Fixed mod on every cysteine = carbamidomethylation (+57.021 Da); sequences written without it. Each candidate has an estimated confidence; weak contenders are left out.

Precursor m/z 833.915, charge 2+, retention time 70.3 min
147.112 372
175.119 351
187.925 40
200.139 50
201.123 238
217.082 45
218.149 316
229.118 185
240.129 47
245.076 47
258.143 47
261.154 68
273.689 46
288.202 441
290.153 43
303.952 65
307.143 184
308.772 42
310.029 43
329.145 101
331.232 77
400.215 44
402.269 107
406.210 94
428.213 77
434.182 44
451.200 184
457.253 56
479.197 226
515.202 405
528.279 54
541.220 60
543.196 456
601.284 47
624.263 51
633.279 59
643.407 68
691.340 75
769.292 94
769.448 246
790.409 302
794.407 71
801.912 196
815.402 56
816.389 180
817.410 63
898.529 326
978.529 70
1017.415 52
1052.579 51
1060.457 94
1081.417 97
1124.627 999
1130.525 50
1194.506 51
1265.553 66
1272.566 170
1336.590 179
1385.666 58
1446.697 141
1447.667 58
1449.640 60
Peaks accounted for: 147.112 = y1; 200.139 = y2-H2O; 201.123 = y2-NH3; 218.149 = y2; 258.143 = int SGL; 331.232 = y3; 402.269 = y4; 479.197 = b5-CH4SO; 515.202 = a5; 541.220 = b11++; 543.196 = b5; 633.279 = b13++; 643.407 = y7; 769.292 = b7; 801.912 = parent-CH4SO++; 898.529 = y10; 1081.417 = b11; 1124.627 = y12; 1130.525 = b12-CH4SO; 1194.506 = b12; 1265.553 = b13; 1336.590 = b14; 1385.666 = b15-CH4SO
Possible peptides:
* SNM[Oxidation]GHPEPASGLAALAK - 99%
Matched intensity: 53%
Protein: Fatty acid synthase (FASN, P49327)
Organism: Homo sapiens
Neutral mass: 1665.815 Da
Stretches of unproven order: S1-H5, P6-E7, P8-S10

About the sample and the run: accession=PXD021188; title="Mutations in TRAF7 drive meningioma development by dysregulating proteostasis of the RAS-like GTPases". Sampled organism(s): Homo sapiens. Sample conditions: material: primary meningeal cells; extract: tryptic digest, total proteome. The sample was digested using trypsin. The spectra were recorded on Q Exactive HF.